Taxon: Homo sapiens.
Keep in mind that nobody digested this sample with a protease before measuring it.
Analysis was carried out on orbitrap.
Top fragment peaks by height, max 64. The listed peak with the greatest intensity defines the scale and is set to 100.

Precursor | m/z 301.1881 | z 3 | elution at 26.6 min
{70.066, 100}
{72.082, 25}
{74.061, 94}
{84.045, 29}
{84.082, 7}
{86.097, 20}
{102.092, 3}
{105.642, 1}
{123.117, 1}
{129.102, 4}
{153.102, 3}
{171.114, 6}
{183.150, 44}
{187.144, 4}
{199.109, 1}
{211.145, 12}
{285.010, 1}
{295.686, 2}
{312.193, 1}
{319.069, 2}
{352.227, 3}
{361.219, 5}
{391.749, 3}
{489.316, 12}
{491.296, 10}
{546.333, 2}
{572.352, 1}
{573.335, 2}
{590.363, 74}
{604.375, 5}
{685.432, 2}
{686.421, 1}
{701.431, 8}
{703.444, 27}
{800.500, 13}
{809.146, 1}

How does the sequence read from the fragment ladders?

From precursor m/z 301.1881 and charge 3+, the neutral mass comes to 900.542 Da.

y ladder, starting at 19.018 for water plus a proton, read from the C-terminus:
y? 361.219: +342.201 = a stretch of undetermined residues
y? 489.316: +128.097 = K
y? 590.363: +101.047 = T
y? 703.444: +113.081 = L/I
y? 800.500: +97.056 = P
From the last y ion to the whole peptide (MH+): 101.05 = T

b-ion series, N-terminus onward, starting at 1.007 (a proton):
b2 199.109: +198.102 = a gap (could be P + T, in either order)
b3 312.193: +113.084 = L/I

Result: TPLTK[gap 342.201], incomplete where a mass is shown. Any L could be I.

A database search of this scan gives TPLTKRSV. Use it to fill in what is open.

The gap of 342.201 is RSV, calculated 342.202.
Its calculated mass is 900.539 Da, and the precursor gives 900.542.

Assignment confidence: secure
Peak labels:
70.066: immonium P
74.061: a_1
590.363: y_5
183.150: internal PL-CO
703.444: y_6
72.082: immonium V
86.097: immonium L/I
800.500: y_7
489.316: y_4
211.145: internal PL
84.082: immonium K-NH3
171.114: a_2
361.219: y_3
391.749: y_7-H2O++
352.227: y_6++
573.335: y_5-NH3
685.432: y_6-H2O
295.686: y_5++
199.109: b_2
686.421: y_6-NH3
572.352: y_5-H2O
312.193: b_3